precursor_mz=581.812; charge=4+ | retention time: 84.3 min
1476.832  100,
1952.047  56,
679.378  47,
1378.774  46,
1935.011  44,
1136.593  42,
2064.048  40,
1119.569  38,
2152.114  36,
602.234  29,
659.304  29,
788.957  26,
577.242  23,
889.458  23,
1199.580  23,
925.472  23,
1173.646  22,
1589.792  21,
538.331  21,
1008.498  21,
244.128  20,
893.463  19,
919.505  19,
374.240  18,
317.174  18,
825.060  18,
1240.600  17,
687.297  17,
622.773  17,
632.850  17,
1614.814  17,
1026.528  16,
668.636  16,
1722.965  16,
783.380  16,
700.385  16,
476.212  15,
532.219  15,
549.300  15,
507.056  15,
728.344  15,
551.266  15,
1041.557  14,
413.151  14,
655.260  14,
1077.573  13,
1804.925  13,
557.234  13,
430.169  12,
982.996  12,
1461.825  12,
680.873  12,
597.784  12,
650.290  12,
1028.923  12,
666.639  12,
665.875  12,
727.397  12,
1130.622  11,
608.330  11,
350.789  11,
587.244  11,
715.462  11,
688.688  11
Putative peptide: TAAENDFVVLKKDVDAAYLNK
ID confidence: near certain, 99%
Calculated monoisotopic mass: 2323.2060 Da | Intensity explained: 45% | Protein: Keratin, type II cytoskeletal 4 (KRT4, P19013) | Location: 235-255 | Taxon: Homo sapiens
Peak annotations: b3 244.128, y3 374.240, internal-NDFV 476.212, b6 602.234, y5 608.330, y11²⁺ 632.850, y6 679.378, y12-NH3²⁺ 680.873, b19³⁺ 688.688, y8 893.463, y16²⁺ 919.505, y9 1008.498, y10-NH3 1119.569, y10 1136.593, y13 1476.832, y15 1722.965, y17-NH3 1935.011, y17 1952.047, b19 2064.048, y19 2152.114

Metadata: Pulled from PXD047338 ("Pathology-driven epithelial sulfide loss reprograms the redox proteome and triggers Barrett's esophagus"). The sample comes from Homo sapiens. Sample details: material: esophageal biopsy. The protein sample was treated with trypsin for digestion. For these measurements the instrument was timsTOF Pro 2.